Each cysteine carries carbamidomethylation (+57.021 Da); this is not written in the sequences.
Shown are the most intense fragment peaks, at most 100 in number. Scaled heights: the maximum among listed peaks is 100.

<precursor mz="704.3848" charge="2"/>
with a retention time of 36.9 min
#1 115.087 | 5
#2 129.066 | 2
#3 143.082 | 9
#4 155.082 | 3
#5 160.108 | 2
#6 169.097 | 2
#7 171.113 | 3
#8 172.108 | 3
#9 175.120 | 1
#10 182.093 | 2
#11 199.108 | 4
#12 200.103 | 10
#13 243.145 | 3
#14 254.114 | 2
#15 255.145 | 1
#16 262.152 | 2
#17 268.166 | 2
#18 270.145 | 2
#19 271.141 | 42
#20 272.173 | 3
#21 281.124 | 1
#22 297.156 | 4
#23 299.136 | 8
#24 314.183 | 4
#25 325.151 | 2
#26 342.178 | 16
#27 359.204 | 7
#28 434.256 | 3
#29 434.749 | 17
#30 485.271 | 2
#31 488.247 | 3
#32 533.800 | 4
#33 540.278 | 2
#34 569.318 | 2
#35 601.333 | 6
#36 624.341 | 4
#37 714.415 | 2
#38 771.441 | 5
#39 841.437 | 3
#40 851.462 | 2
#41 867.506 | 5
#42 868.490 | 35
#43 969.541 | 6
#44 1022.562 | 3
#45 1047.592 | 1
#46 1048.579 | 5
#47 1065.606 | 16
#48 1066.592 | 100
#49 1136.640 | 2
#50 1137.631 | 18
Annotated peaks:
  175.120 y1+ +R
  272.173 y2+ +P
  359.204 y3+ +S
  488.247 y4+ +Q[+0.9840]
  601.333 y5+ +L
  714.415 y6+ +L
  771.441 y7+ +G
  868.490 y8+ +P
  434.749 y8++
  969.541 y9+ +T
  485.271 y9++
  1066.592 y10+ +P
  533.800 y10++
  1137.631 y11+ +A
  569.318 y11++
  143.082 b2+ +AA
  271.141 b3+ +Q
  342.178 b4+ +A
  540.278 b6+ +PT
  255.145 y2-NH3+
  851.462 y8-NH3+
  1048.579 y10-H2O+
  624.341 y12-H2O++
  254.114 b3-NH3+
  325.151 b4-NH3+
  115.087 a2+
  243.145 a3+
  314.183 a4+
  155.082 internal-PG
  169.097 internal-AP
  171.113 internal-GL
  172.108 internal-AQ-CO
  199.108 internal-PT
  200.103 internal-AQ
  268.166 internal-PGL
  270.145 internal-APT
  297.156 internal-QAP
Peptide: AAQAPTPGLLQ[+0.9840]SPR (confident)
Modified residues: deamidation on Q11
Chemical formula: C61H102N18O20
Calculated mass: 1406.7518 Da
Error: +2.3 ppm
Share of listed intensity explained: 87%
Backbone bonds with an ion: 12 of 13
From protein: Oxysterol-binding protein-related protein 5 (OSBPL5, Q9H0X9)
Protein positions: 846-859
Taxon: Homo sapiens
Neutral mass: 1406.755 Da
Order not shown by the fragments: none

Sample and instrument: Species of origin: Homo sapiens. Proteolytic enzyme: trypsin. Which fragmentation method? HCD.